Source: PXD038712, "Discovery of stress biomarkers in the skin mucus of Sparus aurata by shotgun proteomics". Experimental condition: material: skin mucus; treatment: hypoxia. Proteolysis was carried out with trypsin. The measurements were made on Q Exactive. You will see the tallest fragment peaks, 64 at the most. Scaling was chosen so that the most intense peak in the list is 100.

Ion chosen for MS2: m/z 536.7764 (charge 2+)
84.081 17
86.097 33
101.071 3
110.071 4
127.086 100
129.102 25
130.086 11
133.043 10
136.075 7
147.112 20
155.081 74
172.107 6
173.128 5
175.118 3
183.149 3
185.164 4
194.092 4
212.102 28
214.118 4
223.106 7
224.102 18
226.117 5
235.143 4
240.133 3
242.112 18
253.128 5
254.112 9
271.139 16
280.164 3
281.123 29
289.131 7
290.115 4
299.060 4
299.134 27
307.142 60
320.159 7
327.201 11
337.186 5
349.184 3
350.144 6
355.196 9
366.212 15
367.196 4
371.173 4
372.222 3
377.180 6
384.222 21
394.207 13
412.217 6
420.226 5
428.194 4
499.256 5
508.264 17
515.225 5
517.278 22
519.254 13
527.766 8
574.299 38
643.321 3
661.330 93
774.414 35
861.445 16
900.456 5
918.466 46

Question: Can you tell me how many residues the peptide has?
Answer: The peptide has 11 residues.

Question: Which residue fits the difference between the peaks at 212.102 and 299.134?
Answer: A residue mass of 87.032, that of serine (S), matches the observed gap of 87.032.

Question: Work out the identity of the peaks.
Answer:
m/z 84.081: immonium K-NH3
m/z 86.097: immonium L/I
m/z 127.086: a2
m/z 129.102: y1-H2O
m/z 130.086: y1-NH3
m/z 133.043: immonium C(cam)
m/z 147.112: y1
m/z 155.081: b2
m/z 194.092: b3-H2O
m/z 212.102: b3
m/z 224.102: internal PGS-H2O
m/z 242.112: internal PGS
m/z 271.139: a4
m/z 281.123: b4-H2O
m/z 289.131: y2-H2O
m/z 290.115: y2-NH3
m/z 299.134: b4
m/z 307.142: y2
m/z 355.196: internal PGSI
m/z 371.173: internal PLC(cam)
m/z 384.222: a5
m/z 394.207: b5-H2O
m/z 412.217: b5
m/z 420.226: y3
m/z 428.194: internal GPLC(cam)
m/z 508.264: y10++
m/z 517.278: y4
m/z 527.766: prec-H2O++
m/z 574.299: y5
m/z 643.321: y6-H2O
m/z 661.330: y6
m/z 774.414: y7
m/z 861.445: y8
m/z 900.456: y9-H2O
m/z 918.466: y9

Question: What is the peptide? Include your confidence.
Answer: {"GPGSISGPLC(cam)K": "very high, 99%"}

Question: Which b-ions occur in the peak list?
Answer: b2, b3, b4 and b5.

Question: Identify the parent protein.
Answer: Desmoplakin b (LOC115591463, A0A671W225), residues 1508 to 1518.

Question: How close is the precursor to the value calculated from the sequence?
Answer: Expected m/z 536.7764; deviation 0.0 ppm.

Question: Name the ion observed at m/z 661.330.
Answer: The peak at m/z 661.330 belongs to y6, i.e. the last 6 residues (SGPLCK), charge 1+.